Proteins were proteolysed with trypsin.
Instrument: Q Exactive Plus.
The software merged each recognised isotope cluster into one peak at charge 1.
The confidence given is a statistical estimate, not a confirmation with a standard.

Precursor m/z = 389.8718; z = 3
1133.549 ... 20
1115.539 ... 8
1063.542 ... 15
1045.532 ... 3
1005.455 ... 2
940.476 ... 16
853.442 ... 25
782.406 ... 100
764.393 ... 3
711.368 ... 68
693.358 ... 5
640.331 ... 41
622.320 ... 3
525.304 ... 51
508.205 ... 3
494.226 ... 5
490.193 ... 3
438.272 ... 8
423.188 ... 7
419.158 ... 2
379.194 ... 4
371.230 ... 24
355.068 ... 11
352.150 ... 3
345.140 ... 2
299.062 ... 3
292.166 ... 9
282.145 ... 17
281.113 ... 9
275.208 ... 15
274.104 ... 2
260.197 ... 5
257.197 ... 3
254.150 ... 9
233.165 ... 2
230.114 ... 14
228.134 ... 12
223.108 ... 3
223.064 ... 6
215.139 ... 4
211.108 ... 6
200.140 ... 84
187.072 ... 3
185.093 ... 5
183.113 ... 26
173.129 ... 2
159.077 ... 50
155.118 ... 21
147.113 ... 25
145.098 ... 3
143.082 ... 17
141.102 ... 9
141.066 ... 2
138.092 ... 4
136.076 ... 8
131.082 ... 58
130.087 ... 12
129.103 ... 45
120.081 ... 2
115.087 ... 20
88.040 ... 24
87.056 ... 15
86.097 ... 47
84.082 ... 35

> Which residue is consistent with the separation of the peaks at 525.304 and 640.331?
With a residue mass of 115.027, aspartate (D) matches the gap of 115.027.

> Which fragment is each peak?
147.113  y1
275.208  y2
438.272  y3
525.304  y4
640.331  y5
711.368  y6
782.406  y7
853.442  y8
940.476  y9
228.134  b2
129.103  y1-H2O
130.087  y1-NH3
257.197  y2-H2O
254.150  y4-H2O²⁺
622.320  y5-H2O
693.358  y6-H2O
764.393  y7-H2O
211.108  b2-NH3
87.056  a1
200.140  a2
115.087  internal AA-CO
131.082  internal SA-CO
141.066  internal SA-H2O
143.082  internal AA
159.077  internal SA
187.072  internal AD
230.114  internal SAA
274.104  internal ADS
292.166  internal YK
345.140  internal AADS
494.226  internal DSYK
84.082  imm(K-NH3)
86.097  imm(L/I)
88.040  imm(D)
136.076  imm(Y)

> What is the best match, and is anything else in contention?
NLSAAADSYKK
Reliability: firm
Other candidates: -

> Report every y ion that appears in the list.
y1, y2, y3, y4, y5, y6, y7, y8 and y9.

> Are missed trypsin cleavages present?
Missed sites: 1, after K10.

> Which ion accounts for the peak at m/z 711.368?
It is y6 at m/z 711.368: the last 6 residues (ADSYKK), charge 1+.